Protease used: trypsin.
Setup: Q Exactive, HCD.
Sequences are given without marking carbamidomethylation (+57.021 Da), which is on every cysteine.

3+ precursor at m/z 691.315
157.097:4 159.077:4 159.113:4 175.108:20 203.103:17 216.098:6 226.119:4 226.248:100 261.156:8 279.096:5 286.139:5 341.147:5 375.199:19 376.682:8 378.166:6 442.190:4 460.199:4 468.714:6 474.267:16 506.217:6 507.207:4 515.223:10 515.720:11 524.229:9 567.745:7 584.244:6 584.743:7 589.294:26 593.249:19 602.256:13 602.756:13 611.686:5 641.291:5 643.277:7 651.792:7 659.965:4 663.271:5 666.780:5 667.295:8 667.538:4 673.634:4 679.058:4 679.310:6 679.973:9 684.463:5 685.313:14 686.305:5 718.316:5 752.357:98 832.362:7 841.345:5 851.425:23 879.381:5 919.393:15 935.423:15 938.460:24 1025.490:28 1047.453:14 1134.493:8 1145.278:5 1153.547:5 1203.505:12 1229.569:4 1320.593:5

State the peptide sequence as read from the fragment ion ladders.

The precursor appears at m/z 691.315 with charge 3+; its neutral mass is 2070.923 Da.

y series from the C-terminal end, starting value H2O + H+ (19.018):
y2 261.156: +242.138 = a gap that could be E + L/I, or K + N
y3 375.199: +114.043 = N
y4 474.267: +99.068 = V
y5 589.294: +115.027 = D
y6 752.357: +163.063 = Y
y7 851.425: +99.068 = V
y8 938.460: +87.035 = S
y9 1025.490: +87.030 = S
y10 1153.547: +128.057 = Q
Taking the last y ion from MH+ leaves 918.38 = unidentified residues

b series read N-terminus first; origin at a proton (1.007):
b2 203.103: +202.096 = a gap that could be A + M, or T + T
b(n) 718.316: +515.213 = unidentified residues
b(n) 832.362: +114.046 = N
b(n) 919.393: +87.031 = S
b(n) 1047.453: +128.060 = Q
b(n) 1320.593: +273.140 = unidentified residues

Together the steps give [gap 202.096][gap 515.213]NSQSSVYDVN[gap 242.138], with each open stretch written as its mass.

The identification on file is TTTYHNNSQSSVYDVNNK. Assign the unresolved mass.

- TT: calculated 202.095, observed 202.096
- TYHN: calculated 515.213, observed 515.213
- NK: calculated 242.138, observed 242.138
Its calculated mass is 2070.924 Da, and the precursor gives 2070.923.

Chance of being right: 0.99
Fragment assignments: 175.108 (a2); 203.103 (b2); 216.098 (int SQ); 261.156 (y2); 279.096 (int YD); 286.139 (b3-H2O); 375.199 (y3); 376.682 (y6(2+)); 378.166 (int VYD); 460.199 (b8(2+)); 474.267 (y4); 515.223 (b9-H2O(2+)); 515.720 (b9-NH3(2+)); 524.229 (b9(2+)); 567.745 (b10(2+)); 589.294 (y5); 602.256 (b11-H2O(2+)); 602.756 (b11-H2O(2+) iso1); 651.792 (b12-H2O(2+)); 685.313 (precursor-H2O(3+)); 718.316 (b6); 752.357 (y6); 832.362 (b7); 851.425 (y7); 919.393 (b8); 935.423 (y16(2+)); 938.460 (y8); 1025.490 (y9); 1047.453 (b9); 1153.547 (y10); 1203.505 (b11-H2O); 1320.593 (b12)